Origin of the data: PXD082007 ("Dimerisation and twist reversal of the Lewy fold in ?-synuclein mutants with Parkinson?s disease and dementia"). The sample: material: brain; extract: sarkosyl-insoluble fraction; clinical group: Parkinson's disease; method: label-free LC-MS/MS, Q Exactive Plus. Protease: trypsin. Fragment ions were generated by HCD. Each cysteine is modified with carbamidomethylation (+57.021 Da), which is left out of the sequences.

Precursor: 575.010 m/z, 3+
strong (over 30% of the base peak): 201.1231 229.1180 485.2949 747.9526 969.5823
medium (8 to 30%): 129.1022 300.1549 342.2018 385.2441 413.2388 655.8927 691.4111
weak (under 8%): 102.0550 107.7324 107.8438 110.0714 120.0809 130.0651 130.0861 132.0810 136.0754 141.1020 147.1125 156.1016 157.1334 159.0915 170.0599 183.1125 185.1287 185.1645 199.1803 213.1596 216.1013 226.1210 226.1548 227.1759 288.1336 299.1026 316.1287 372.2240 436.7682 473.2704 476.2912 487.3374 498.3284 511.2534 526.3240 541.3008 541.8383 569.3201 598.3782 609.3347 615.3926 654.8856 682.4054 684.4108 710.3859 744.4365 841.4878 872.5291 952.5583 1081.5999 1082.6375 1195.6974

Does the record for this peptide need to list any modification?
No.

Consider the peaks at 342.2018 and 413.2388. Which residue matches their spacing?
The gap equals 71.0370 and corresponds to alanine (A), which has a residue mass of 71.0371.

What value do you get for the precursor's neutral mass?
Take the m/z, subtract 1.00728, multiply what remains by 3, and you get 1722.008 Da.

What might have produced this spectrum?
#1 DILADLIPKEQARIK: near certain

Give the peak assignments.
147.11 is y1+; 487.34 is y4+; 615.39 is y5+; 744.44 is y6+; 872.53 is y7+; 436.77 is y7++; 969.58 is y8+; 485.29 is y8++; 541.84 is y9++; 598.38 is y10++; 655.89 is y11++; 691.41 is y12++; 747.95 is y13++; 229.12 is b2+; 342.20 is b3+; 413.24 is b4+; 129.10 is y1-H2O+; 130.09 is y1-NH3+; 952.56 is y8-NH3+; 476.29 is y8-H2O++; 682.41 is y12-H2O++; 201.12 is a2+; 385.24 is a4+; 157.13 is int LA-CO; 185.13 is int LA; 199.18 is int IL-CO; 226.15 is int PK; 227.18 is int IL; 300.15 is int LAD; 102.06 is imm E

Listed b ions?
b2, b3 and b4.

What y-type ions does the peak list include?
y1, y4, y5, y6, y7, y8, y9, y10, y11, y12 and y13.

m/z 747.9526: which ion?
At m/z 747.9526: y13++, corresponding to the last 13 residues (LADLIPKEQARIK), charge 2+.